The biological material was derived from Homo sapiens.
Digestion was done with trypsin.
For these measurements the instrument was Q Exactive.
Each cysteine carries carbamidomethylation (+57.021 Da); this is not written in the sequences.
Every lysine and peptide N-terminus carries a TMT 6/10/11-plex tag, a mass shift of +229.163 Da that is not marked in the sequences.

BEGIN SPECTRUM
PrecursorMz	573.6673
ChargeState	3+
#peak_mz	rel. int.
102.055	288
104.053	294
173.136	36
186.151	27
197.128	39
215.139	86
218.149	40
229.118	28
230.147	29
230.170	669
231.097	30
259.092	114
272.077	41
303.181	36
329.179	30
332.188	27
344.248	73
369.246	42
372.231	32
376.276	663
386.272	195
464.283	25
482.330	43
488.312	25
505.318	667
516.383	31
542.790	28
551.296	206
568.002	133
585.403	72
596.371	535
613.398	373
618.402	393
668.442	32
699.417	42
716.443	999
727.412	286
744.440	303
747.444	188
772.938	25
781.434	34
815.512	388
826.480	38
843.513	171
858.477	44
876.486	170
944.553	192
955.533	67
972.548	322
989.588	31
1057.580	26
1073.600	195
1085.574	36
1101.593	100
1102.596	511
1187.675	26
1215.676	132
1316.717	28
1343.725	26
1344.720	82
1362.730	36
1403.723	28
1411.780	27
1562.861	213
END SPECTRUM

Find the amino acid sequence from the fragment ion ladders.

Precursor m/z = 573.6673, charge = 3+, neutral mass = 1717.980 Da.

The y series goes from the C-terminus, and its starting value is water plus a proton (19.018):
y1 376.276: +357.258 = K(+229.16)
y2 505.318: +129.042 = E
y3 618.402: +113.084 = L/I
y4 747.444: +129.042 = E
y5 876.486: +129.042 = E
Subtract the last y ion from the whole peptide (MH+): 842.50 = an unresolved gap

b series from the N-terminal end, starting value H+ (1.007):
b1 386.272: +385.265 = R with the terminal +229.16
b3 613.398: +227.126 = a gap (could be A + R, or L/I + N, or Q + V, in either order)
b4 744.440: +131.042 = M
b5 843.513: +99.073 = V
b6 972.548: +129.035 = E
b7 1101.593: +129.045 = E
b9 1343.725: +242.132 = a gap (could be E + L/I, in either order)
Delta (MH+ - H2O - last b): 357.25 = K(+229.16)

That gives R[gap 227.126]MVEELEK; these steps do not settle the rest. Mass does not tell L from I, so L stands for either.

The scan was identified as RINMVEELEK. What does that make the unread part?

- IN: calculated 227.127, observed 227.126
Whole peptide: calculated 1717.980 Da, measured 1717.980.

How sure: secure, 99%
Identified fragments: 376.276 [y1]; 505.318 [y2]; 618.402 [y3]; 747.444 [y4]; 876.486 [y5]; 386.272 [b1]; 613.398 [b3]; 744.440 [b4]; 843.513 [b5]; 972.548 [b6]; 1101.593 [b7]; 551.296 [b7²⁺]; 1343.725 [b9]; 858.477 [y5-H2O]; 482.330 [b2-NH3]; 596.371 [b3-NH3]; 727.412 [b4-NH3]; 826.480 [b5-NH3]; 542.790 [b7-NH3²⁺]; 585.403 [a3]; 716.443 [a4]; 815.512 [a5]; 944.553 [a6]; 1073.600 [a7]; 229.118 [VE internal]; 231.097 [EE-CO internal]; 259.092 [EE internal]; 102.055 [Imm-E]; 104.053 [Imm-M]; 230.170 [cleaved tag]